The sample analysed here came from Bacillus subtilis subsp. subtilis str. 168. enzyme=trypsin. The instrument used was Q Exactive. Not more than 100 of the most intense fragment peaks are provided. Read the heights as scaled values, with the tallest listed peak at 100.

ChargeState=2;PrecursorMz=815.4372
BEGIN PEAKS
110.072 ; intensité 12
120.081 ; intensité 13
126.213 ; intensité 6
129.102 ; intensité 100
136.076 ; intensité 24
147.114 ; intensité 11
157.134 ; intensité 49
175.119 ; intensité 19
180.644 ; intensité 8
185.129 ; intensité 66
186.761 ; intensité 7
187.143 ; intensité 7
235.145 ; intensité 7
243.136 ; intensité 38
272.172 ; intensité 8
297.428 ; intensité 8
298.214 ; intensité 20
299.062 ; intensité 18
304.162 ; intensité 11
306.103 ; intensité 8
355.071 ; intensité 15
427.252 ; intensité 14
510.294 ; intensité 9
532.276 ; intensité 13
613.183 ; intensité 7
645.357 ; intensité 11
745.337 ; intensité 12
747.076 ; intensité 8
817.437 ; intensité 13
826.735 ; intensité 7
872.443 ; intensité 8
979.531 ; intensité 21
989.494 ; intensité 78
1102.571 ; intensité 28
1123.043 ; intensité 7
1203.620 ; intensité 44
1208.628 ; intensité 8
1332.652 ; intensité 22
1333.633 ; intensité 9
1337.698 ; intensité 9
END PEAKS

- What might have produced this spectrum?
  ALLETIGDATLVEER
Estimated confidence: 99%

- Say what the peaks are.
  157.13,a2
175.12,y1
185.13,b2
243.14,internal LE
298.21,b3
304.16,y2
427.25,b4
510.29,b5-H2O
532.28,y4
645.36,y5
817.44,y7
989.49,y9
1102.57,y10
1203.62,y11
1332.65,y12

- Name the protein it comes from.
  Pyrroline-5-carboxylate reductase 2 (proI, P54552), residues 148 to 162.

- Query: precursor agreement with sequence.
  Theory gives m/z 815.4383; the error is then -1.4 ppm.